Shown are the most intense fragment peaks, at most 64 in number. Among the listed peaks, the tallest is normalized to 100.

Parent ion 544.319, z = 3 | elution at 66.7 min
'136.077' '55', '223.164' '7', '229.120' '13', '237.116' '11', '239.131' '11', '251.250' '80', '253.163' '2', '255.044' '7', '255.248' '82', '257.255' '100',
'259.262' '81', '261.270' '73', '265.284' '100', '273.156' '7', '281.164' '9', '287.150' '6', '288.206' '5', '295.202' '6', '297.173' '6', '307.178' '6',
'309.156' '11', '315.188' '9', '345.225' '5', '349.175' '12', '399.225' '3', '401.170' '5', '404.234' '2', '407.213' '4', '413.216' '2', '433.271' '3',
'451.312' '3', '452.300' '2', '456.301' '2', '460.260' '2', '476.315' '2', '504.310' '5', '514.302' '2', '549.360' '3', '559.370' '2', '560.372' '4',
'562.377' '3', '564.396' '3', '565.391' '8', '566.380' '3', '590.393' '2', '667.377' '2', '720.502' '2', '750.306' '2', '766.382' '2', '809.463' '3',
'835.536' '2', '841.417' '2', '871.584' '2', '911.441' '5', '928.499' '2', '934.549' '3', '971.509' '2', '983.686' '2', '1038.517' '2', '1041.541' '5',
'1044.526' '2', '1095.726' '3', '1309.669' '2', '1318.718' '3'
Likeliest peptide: [TMTpro]-QAYEDLRK[TMTpro]
Confidence: highly likely
Monoisotopic mass: 1629.9336 Da
Intensity explained: 10%
Backbone bonds with an ion: 6 of 7
Observed mass: 1629.935 Da
Stretches of unproven order: L6-R7
Marked peaks:
- 136.077: Imm-Y
- 911.441: b5
- 504.310: b2
- 433.271: b1
- 451.312: y1
- 720.502: y3
- 667.377: b3
- 835.536: y4
- 476.315: a2
- 590.393: y2-NH3

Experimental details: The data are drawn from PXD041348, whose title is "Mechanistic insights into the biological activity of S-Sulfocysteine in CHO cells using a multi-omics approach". The origin of the sample is Cricetulus griseus. Sample conditions: run type: fraction series; strain: CHO-K1 GS; material: cells; extract: tryptic peptides, high pH reversed-phase fraction; fraction: fraction 2. Digestion enzyme: trypsin. Analysis was carried out on timsTOF Pro.